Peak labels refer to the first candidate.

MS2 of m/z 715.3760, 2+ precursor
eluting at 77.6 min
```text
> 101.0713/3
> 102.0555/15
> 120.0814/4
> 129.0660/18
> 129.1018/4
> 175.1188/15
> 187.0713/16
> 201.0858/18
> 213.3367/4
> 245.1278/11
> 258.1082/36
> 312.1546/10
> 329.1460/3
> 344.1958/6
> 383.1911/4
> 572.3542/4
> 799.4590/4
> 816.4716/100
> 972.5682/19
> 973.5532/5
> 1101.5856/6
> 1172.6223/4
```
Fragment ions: y_1 +R (175.1188), y_5 (572.3542), y_7 +PF (816.4716), y_9 +GV (972.5682), b_2 +AG (129.0660), b_3 +E (258.1082), b_4 +A (329.1460), a_2 (101.0713), int. GE (187.0713), int. EA (201.0858), int. PF (245.1278), int. VPF (344.1958), int. EGVP (383.1911), imm E (102.0555), imm F (120.0814)
Candidate peptides:
* AGEAEGVPFVLNAR (confidence 99%)
Modified residues: none | Molecular formula: C63H100N18O20 | Monoisotopic mass: 1428.7361 Da | Precursor error: +0.9 ppm | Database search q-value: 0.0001

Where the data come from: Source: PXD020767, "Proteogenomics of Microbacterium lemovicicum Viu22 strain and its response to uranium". Source species: Microbacterium sp. LEw-1055. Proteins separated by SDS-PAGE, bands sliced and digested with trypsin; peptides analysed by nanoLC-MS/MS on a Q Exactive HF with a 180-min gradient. Recorded for this sample: strain: Viu22. Proteolysis was carried out with trypsin. Run on Q Exactive HF.